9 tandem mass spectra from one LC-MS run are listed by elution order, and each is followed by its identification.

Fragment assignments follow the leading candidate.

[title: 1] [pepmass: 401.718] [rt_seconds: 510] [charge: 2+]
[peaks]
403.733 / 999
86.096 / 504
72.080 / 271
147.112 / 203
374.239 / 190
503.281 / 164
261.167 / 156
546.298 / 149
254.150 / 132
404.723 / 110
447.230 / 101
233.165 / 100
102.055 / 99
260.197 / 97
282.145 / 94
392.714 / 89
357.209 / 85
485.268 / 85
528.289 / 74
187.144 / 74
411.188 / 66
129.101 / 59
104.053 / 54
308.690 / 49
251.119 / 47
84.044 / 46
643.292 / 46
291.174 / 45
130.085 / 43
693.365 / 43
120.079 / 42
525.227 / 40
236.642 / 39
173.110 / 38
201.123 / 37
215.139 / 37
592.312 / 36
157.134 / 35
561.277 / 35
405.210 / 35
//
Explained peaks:
y1 +K: 147.112
y2 +L: 260.197
y3 +N: 374.239
y4 +E: 503.281
y5^2+ +L: 308.690
y1-H2O: 129.101
y1-NH3: 130.085
y3-NH3: 357.209
y4-H2O: 485.268
b3-H2O: 282.145
b4-H2O: 411.188
b5-H2O: 525.227
a1: 102.055
prec-H2O^2+: 392.714
imm E-H2O: 84.044
imm L/I: 86.096
Rank 1: EGLENLK [almost certain]
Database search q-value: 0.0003
Taxon: Methylotuvimicrobium alcaliphilum

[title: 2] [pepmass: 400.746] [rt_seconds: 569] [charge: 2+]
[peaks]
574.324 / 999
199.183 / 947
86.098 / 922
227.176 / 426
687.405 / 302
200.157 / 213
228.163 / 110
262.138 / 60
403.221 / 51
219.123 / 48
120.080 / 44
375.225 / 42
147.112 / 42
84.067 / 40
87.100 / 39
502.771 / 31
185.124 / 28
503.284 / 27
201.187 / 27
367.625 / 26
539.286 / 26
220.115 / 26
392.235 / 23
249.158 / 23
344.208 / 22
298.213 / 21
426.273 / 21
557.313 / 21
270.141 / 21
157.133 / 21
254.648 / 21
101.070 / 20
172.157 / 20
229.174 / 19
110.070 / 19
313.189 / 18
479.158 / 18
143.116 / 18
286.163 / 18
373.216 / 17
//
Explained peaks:
y1 +K: 147.112
y2 +D: 262.138
y3 +L: 375.225
y4 +Q: 503.284
y5 +A: 574.324
y6 +I: 687.405
y6^2+: 344.208
b2 +II: 227.176
b3 +A: 298.213
b4 +Q: 426.273
a2: 199.183
prec-NH3^2+: 392.235
int. IAQ: 313.189
imm L/I: 86.098
imm L/I isotope: 87.100
Rank 1: IIAQLDK [almost certain]
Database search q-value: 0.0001
Taxon: Methylotuvimicrobium alcaliphilum

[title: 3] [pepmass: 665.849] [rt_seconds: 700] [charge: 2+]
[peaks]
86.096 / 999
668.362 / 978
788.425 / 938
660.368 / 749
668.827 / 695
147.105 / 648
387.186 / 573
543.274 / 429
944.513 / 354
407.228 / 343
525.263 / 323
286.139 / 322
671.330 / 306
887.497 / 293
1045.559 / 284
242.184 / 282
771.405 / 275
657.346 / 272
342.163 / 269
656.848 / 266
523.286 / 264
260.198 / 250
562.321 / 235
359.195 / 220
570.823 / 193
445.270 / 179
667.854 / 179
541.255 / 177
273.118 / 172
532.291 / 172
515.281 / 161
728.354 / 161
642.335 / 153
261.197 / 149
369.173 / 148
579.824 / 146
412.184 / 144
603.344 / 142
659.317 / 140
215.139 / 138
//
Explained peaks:
y2 +LK: 260.198
y4 +NA: 445.270
y6 +GT: 603.344
y7 +G: 660.368
y8 +Q: 788.425
y9 +V: 887.497
y10 +G: 944.513
y11 +T: 1045.559
y11^2+: 523.286
y12^2+ +L: 579.824
b3 +GDL: 286.139
b4 +T: 387.186
b6 +GV: 543.274
b7 +Q: 671.330
b8 +G: 728.354
y2-H2O: 242.184
y8-NH3: 771.405
y12-H2O^2+: 570.823
b4-H2O: 369.173
b6-H2O: 525.263
a6: 515.281
prec-H2O^2+: 656.848
prec-NH3^2+: 657.346
int. LT: 215.139
int. GTN: 273.118
imm L/I: 86.096
Rank 1: GDLTGVQGGTNALK [almost certain]
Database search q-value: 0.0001
Taxon: Methylotuvimicrobium alcaliphilum

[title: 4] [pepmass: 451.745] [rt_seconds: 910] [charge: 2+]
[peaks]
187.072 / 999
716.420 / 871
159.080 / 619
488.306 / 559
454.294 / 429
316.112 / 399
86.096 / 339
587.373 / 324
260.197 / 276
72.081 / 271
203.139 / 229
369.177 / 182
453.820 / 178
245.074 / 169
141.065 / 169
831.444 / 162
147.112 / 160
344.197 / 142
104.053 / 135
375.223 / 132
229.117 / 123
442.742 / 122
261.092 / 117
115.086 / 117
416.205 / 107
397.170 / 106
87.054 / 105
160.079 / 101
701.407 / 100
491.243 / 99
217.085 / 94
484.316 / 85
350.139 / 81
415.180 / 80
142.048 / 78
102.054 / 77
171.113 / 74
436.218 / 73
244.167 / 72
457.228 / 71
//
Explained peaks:
y1 +K: 147.112
y2 +L: 260.197
y3 +D: 375.223
y4 +L: 488.306
y5 +V: 587.373
y6 +E: 716.420
y7 +D: 831.444
b2 +AD: 187.072
b3 +E: 316.112
b4 +V: 415.180
b4-H2O: 397.170
prec-H2O^2+: 442.742
int. EV: 229.117
int. DEVL: 457.228
imm V: 72.081
imm L/I: 86.096
imm E: 102.054
Rank 1: ADEVLDLK [almost certain]
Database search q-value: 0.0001
Taxon: Methylotuvimicrobium alcaliphilum

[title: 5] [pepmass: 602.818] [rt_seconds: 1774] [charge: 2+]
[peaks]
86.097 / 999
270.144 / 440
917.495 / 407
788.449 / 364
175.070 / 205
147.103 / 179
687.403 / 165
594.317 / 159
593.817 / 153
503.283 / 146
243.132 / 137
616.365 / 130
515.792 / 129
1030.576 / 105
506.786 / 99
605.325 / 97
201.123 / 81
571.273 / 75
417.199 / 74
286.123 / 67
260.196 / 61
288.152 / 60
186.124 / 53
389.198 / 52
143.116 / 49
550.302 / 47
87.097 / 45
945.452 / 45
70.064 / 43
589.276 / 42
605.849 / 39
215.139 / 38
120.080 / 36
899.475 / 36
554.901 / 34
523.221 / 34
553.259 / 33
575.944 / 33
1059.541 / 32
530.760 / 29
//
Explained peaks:
y2 +LK: 260.196
y4 +NE: 503.283
y5 +I: 616.365
y6 +A: 687.403
y7 +T: 788.449
y8 +E: 917.495
y9 +I: 1030.576
y9^2+: 515.792
b2 +SS: 175.070
b3 +I: 288.152
b4 +E: 417.199
b6 +TA: 589.276
b9 +INE: 945.452
y8-H2O: 899.475
y9-H2O^2+: 506.786
y10-H2O^2+: 550.302
b3-H2O: 270.144
b6-H2O: 571.273
prec-H2O^2+: 593.817
int. SI: 201.123
int. IE-CO: 215.139
int. IE: 243.132
imm L/I: 86.097
prec-H2O^2+ isotope: 594.317
Rank 1: SSIETAINELK [highly likely]
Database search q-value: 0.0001
Taxon: Methylotuvimicrobium alcaliphilum

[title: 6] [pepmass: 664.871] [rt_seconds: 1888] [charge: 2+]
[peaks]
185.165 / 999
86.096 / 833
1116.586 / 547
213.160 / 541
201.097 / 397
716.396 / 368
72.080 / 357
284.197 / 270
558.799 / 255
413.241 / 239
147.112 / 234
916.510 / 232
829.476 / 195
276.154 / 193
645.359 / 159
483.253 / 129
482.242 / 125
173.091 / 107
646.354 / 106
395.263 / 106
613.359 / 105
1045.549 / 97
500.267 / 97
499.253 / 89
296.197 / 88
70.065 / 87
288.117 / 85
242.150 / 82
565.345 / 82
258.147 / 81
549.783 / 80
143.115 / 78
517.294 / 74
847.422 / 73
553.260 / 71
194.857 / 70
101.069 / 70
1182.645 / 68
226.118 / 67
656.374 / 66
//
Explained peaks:
y1 +K: 147.112
y5: 517.294
y8 +VRG: 829.476
y9 +S: 916.510
y10 +E: 1045.549
b3 +AIV: 284.197
b4 +E: 413.241
b5 +S: 500.267
b12: 1182.645
prec-NH3^2+: 656.374
imm V: 72.080
imm L/I: 86.096
Rank 1: AIVESVRGDALAK [highly likely]
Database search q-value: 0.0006
Taxon: Methylotuvimicrobium alcaliphilum

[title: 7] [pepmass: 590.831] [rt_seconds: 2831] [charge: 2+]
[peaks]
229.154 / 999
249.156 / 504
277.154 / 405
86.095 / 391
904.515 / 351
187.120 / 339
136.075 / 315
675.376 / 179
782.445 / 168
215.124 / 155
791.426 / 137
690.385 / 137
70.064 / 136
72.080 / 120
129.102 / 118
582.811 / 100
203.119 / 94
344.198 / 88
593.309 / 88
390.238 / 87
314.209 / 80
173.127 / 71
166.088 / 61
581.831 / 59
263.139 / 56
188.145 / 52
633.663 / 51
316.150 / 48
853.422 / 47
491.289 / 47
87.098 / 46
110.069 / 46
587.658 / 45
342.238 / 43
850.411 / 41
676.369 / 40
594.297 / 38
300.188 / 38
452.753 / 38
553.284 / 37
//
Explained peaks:
y6: 690.385
y7 +T: 791.426
y8 +L: 904.515
y8^2+: 452.753
b2 +YI: 277.154
b3 +L: 390.238
b4 +T: 491.289
y1-H2O: 129.102
a2: 249.156
prec-H2O^2+: 581.831
imm P: 70.064
imm L/I: 86.095
imm Y: 136.075
imm L/I isotope: 87.098
Rank 1: YILTPAIFDK [highly likely]
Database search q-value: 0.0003
Taxon: Methylotuvimicrobium alcaliphilum

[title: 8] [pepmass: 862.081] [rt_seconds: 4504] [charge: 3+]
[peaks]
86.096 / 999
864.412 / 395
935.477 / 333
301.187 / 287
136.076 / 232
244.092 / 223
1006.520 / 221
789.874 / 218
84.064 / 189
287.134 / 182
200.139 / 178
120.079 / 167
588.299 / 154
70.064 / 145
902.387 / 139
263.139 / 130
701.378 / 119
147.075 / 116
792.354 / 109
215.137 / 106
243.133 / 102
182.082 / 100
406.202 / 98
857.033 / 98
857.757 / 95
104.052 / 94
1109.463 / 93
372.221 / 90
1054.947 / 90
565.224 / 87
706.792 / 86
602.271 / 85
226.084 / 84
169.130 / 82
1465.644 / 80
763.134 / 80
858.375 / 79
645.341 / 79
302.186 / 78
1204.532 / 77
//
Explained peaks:
y3 +PGK: 301.187
y4 +A: 372.221
y6 +ES: 588.299
y7 +I: 701.378
y9 +AY: 935.477
y10 +A: 1006.520
b3 +ANT: 287.134
b5 +YD: 565.224
b10: 1109.463
b13 +IEN: 1465.644
b11-H2O: 1204.532
int. TI: 215.137
int. IE: 243.133
int. DQ: 244.092
imm P: 70.064
imm L/I: 86.096
imm Y: 136.076
Rank 1: ANTYDLSDQTIENIAAYIESAPGK [highly likely]
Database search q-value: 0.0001
Taxon: Methylotuvimicrobium alcaliphilum

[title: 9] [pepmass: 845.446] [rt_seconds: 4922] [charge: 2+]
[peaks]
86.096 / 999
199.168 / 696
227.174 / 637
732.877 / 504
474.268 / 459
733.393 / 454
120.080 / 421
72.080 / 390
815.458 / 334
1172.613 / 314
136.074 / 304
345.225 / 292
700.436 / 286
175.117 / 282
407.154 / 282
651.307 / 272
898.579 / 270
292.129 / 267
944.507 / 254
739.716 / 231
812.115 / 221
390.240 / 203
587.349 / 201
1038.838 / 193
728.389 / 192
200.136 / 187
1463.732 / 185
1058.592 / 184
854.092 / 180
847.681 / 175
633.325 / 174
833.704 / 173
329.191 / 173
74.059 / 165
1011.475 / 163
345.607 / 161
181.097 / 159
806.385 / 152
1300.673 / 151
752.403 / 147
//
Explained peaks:
y1 +R: 175.117
y3 +AV: 345.225
y4 +E: 474.268
y5 +I: 587.349
y6 +L: 700.436
y7 +D: 815.458
y8 +E: 944.507
y10 +DL: 1172.613
y11 +Q: 1300.673
y12 +Y: 1463.732
b2 +LI: 227.174
b3 +Y: 390.240
b5 +QD: 633.325
b6-H2O: 728.389
int. YQ: 292.129
int. YQD: 407.154
imm V: 72.080
imm L/I: 86.096
imm Y: 136.074
Rank 1: LIYQDLEDLIEAVR [highly likely]
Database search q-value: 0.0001
Taxon: Methylotuvimicrobium alcaliphilum

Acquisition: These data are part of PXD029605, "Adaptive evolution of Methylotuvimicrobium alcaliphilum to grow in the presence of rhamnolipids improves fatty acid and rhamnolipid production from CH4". The sample analysed here came from Methylotuvimicrobium alcaliphilum 20Z. Batch cultures in 10 ml Pi medium (3% NaCl) under methane:air at 30°C; cells harvested at 24 and 48 h, stored at −80°C; whole-proteome digestion and LC-MS/MS per published protocol; label-free NSAF quantification. Protease for the digest: trypsin. Analysis was carried out on 6550 iFunnel Q-TOF LC/MS.